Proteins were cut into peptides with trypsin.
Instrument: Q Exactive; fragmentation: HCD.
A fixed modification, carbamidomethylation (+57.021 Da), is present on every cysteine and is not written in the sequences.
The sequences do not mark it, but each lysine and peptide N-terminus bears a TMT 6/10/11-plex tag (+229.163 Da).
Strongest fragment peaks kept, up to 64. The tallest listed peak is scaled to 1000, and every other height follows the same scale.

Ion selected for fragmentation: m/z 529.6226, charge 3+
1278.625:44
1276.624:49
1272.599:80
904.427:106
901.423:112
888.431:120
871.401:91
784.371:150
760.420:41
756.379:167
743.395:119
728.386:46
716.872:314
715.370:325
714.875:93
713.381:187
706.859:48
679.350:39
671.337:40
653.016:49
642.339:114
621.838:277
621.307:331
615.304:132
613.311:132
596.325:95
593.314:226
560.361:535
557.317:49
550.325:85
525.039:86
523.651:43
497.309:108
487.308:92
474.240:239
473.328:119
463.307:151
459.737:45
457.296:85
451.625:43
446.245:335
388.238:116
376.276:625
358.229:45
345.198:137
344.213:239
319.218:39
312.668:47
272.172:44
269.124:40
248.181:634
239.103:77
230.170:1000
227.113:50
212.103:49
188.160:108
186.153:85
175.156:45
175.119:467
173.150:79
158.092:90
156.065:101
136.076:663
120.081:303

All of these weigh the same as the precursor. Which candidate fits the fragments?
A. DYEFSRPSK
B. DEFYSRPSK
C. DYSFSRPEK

B. Count of matched b and y ions: 7 for A, 10 for B and 3 for C.

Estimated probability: 99%
Ion assignments: 376.276 -> y1, 463.307 -> y2, 560.361 -> y3, 557.317 -> y7^2, 621.838 -> y8^2, 345.198 -> b1, 474.240 -> b2, 621.307 -> b3, 784.371 -> b4, 871.401 -> b5, 272.172 -> y3-NH3^2, 446.245 -> a2, 593.314 -> a3, 756.379 -> a4, 120.081 -> imm F, 136.076 -> imm Y, 230.170 -> cleaved tag